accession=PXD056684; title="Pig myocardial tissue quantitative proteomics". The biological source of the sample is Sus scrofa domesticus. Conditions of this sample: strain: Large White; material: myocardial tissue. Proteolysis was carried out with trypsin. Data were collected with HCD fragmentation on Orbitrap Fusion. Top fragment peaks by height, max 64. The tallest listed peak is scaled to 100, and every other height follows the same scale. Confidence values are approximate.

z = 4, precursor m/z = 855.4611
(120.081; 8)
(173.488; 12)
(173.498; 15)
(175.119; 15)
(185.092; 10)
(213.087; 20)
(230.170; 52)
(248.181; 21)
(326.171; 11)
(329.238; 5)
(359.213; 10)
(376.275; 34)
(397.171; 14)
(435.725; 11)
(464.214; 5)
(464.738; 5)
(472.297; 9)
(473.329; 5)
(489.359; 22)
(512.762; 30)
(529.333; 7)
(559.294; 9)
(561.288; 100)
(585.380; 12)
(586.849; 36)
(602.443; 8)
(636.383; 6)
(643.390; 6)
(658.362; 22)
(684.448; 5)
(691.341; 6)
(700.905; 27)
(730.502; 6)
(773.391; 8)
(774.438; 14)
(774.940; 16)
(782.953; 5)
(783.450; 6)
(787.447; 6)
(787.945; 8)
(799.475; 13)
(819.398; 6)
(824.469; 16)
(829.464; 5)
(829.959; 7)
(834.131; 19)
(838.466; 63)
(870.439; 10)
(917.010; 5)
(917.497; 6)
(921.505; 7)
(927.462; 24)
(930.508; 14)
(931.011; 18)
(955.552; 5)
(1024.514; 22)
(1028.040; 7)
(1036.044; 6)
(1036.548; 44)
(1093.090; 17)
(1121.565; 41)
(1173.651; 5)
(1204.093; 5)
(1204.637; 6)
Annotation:
120.081 Imm-F
175.119 y1
185.092 int(PS)
213.087 int(PD)
230.170 cleaved tag
326.171 int(PDL)
359.213 b1
397.171 int(PSPD)
435.725 y7^2
464.214 int(PPGPD)
472.297 b2
512.762 y9^2
559.294 y4
561.288 y10^2
585.380 b3
643.390 b7^2
658.362 y5
684.448 b4
700.905 b8^2
773.391 y6
774.438 b9^2
774.940 b9^2 iso1
799.475 b5
829.464 b10-H2O^2
829.959 b10-NH3^2
838.466 b10^2
870.439 y7
921.505 b12-H2O^2
927.462 y8
930.508 b12^2
931.011 b12^2 iso1
1024.514 y9
1028.040 b14-NH3^2
1036.548 b14^2
1093.090 b15^2
1121.565 y10
Peptide: (+229.16)-EILVDEK(+229.16)DFQPSPDLIPPGPDVQQQR
Estimated confidence: secure
Modifications: a TMT 6/10/11-plex tag on the N-terminus and a TMT 6/10/11-plex tag on K7
Calculated mass: 3417.8186 Da
Mass error: -1.0 ppm
Share of listed intensity explained: 71%
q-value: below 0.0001
Residues the ladder does not order: E6-K7, P11-S12, P13-D14